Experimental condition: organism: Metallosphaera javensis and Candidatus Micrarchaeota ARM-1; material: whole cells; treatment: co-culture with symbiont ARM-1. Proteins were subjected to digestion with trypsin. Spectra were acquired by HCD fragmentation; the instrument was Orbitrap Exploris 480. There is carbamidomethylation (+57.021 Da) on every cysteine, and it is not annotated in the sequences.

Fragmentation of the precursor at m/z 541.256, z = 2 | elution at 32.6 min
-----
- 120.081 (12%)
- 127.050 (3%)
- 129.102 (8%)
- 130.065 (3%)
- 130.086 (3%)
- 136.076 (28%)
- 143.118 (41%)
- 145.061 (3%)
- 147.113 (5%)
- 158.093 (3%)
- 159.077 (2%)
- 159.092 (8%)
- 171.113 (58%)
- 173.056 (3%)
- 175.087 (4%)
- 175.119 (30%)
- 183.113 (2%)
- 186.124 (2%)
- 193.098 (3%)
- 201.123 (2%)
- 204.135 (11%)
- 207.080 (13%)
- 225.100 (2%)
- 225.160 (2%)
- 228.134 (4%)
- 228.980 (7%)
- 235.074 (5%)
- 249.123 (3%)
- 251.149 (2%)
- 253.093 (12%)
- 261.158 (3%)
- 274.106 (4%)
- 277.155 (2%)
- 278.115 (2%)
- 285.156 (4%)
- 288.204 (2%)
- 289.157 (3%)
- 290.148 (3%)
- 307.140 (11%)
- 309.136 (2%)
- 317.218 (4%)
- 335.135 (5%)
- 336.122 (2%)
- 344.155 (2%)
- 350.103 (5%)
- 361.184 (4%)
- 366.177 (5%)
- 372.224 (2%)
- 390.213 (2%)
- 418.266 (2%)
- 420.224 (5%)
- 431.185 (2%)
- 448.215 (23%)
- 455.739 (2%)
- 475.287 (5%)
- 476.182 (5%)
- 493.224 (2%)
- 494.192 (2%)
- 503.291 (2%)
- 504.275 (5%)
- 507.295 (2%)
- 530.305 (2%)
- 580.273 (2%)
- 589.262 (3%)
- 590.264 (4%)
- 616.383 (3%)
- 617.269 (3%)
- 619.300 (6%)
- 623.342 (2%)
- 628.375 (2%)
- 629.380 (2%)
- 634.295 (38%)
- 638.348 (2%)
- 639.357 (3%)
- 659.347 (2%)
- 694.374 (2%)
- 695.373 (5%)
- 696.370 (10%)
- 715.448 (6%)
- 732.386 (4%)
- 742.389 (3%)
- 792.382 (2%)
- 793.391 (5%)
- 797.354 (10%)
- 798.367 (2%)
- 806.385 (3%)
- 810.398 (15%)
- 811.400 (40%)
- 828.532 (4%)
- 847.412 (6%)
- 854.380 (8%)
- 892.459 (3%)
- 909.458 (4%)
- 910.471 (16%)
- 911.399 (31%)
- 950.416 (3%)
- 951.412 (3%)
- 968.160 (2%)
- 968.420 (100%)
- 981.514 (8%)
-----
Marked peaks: 136.076 -> Imm-Y; 143.118 -> a2; 158.093 -> y1-NH3; 159.077 -> SA internal; 159.092 -> Imm-W; 171.113 -> b2; 175.119 -> y1; 228.134 -> b3; 278.115 -> GGY internal; 285.156 -> b4; 290.148 -> y2; 309.136 -> y5-NH3 2+; 335.135 -> GGGY internal; 344.155 -> y3-NH3; 361.184 -> y3; 420.224 -> a5; 431.185 -> y4-NH3; 448.215 -> b5; 617.269 -> y5-NH3; 634.295 -> b6; 797.354 -> y6; 854.380 -> y7; 911.399 -> y8; 950.416 -> y9-H2O; 951.412 -> y9-H2O 13C; 968.420 -> y9
What it could be: {"IGGGYWSADR": "99%"}
Modifications: none; Molecular formula: C48H68N14O15; Theoretical neutral mass: 1080.4989 Da; Matched intensity: 54%; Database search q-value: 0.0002; Observed mass: 1080.497 Da; Order not fixed by the main ion series: none